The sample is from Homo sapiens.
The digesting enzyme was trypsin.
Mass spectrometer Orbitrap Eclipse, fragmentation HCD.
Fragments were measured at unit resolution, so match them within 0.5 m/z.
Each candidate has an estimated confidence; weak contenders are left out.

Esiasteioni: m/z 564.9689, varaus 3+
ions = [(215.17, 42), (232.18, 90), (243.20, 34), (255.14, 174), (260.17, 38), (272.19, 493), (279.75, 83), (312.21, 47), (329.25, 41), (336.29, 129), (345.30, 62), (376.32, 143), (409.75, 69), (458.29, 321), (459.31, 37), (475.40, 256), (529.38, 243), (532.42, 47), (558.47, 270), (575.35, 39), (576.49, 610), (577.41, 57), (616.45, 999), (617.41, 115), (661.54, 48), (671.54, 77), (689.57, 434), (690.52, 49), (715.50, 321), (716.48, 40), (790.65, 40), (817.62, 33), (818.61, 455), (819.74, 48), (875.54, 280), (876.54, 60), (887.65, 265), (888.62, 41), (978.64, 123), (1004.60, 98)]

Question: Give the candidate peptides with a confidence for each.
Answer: [TMTpro]-AVTLEC[Carbamidomethyl]VSAGEPR
ID confidence: 99%

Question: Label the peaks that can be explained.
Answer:
272.19 y2
458.29 y4
529.38 y5
616.45 y6
715.50 y7
875.54 y8
1004.60 y9
376.32 b1
475.40 b2
576.49 b3
689.57 b4
818.61 b5
978.64 b6
558.47 b3-H2O
671.54 b4-H2O
661.54 a4
790.65 a5
459.31 y4 M+1
577.41 b3 M+1
617.41 y6 M+1
690.52 b4 M+1
716.48 y7 M+1
819.74 b5 M+1
876.54 y8 M+1

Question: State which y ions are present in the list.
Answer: y2, y4, y5, y6, y7, y8 and y9.

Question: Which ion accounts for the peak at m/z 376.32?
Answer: It is b1 at m/z 376.32: the first residue (A), charge 1+.

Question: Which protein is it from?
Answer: Basement membrane-specific heparan sulfate proteoglycan core protein (HSPG2, P98160), residues 3129 to 3141.

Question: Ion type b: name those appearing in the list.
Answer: b1, b2, b3, b4, b5 and b6.